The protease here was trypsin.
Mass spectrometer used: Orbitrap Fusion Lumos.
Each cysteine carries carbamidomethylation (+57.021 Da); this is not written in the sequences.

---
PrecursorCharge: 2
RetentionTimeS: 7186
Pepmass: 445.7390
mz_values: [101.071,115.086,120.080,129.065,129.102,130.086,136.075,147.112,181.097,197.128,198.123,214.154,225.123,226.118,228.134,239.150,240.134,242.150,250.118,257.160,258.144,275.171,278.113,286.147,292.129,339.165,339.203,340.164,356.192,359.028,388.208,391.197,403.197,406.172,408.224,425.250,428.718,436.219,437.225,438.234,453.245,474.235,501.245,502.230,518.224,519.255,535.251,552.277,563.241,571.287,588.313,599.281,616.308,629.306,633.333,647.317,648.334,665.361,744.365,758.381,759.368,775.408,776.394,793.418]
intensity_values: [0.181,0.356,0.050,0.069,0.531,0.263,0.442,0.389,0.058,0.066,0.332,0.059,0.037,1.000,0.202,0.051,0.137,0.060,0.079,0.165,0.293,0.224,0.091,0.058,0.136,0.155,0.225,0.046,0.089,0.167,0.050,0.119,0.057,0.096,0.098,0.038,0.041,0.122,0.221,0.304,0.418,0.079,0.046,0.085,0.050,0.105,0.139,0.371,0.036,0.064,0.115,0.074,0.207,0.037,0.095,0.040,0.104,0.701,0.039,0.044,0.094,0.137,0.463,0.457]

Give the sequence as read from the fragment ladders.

The precursor at m/z 445.7390 with charge 2+ has a neutral mass of 889.463 Da.

y ladder, starting at 19.018 for water plus a proton, read from the C-terminus:
y1 147.112: +128.094 = K
y2 275.171: +128.059 = Q
y3 438.234: +163.063 = Y
y4 552.277: +114.043 = N
y5 665.361: +113.084 = L/I
y6 793.418: +128.057 = Q
Beyond the last y ion, up to the whole peptide (MH+): 97.05 = P

Series: b; read from: N-terminus; start: a proton (1.007):
b2 226.118: +225.111 = a gap that fits P + Q (order open)
b3 339.203: +113.085 = L/I
b4 453.245: +114.042 = N
b5 616.308: +163.063 = Y
b6 744.365: +128.057 = Q
Delta (MH+ - H2O - last b): 128.10 = K

The match is PQINYQK (calculated mass 889.466 Da). Telling L from I takes more than these masses.

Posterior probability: 99%
Peak labels:
m/z 101.071: imm(Q)
m/z 129.102: y1-H2O
m/z 130.086: y1-NH3
m/z 136.075: imm(Y)
m/z 147.112: y1
m/z 198.123: a2
m/z 214.154: int(QI-CO)
m/z 226.118: b2
m/z 228.134: int(IN)
m/z 242.150: int(QI)
m/z 250.118: int(NY-CO)
m/z 257.160: y2-H2O
m/z 258.144: y2-NH3
m/z 275.171: y2
m/z 278.113: int(NY)
m/z 292.129: int(YQ)
m/z 339.203: b3
m/z 356.192: int(QIN)
m/z 391.197: int(INY)
m/z 406.172: int(NYQ)
m/z 425.250: a4
m/z 436.219: b4-NH3
m/z 437.225: prec-NH3++
m/z 438.234: y3
m/z 453.245: b4
m/z 519.255: int(QINY)
m/z 535.251: y4-NH3
m/z 552.277: y4
m/z 588.313: a5
m/z 599.281: b5-NH3
m/z 616.308: b5
m/z 648.334: y5-NH3
m/z 665.361: y5
m/z 744.365: b6
m/z 776.394: y6-NH3
m/z 793.418: y6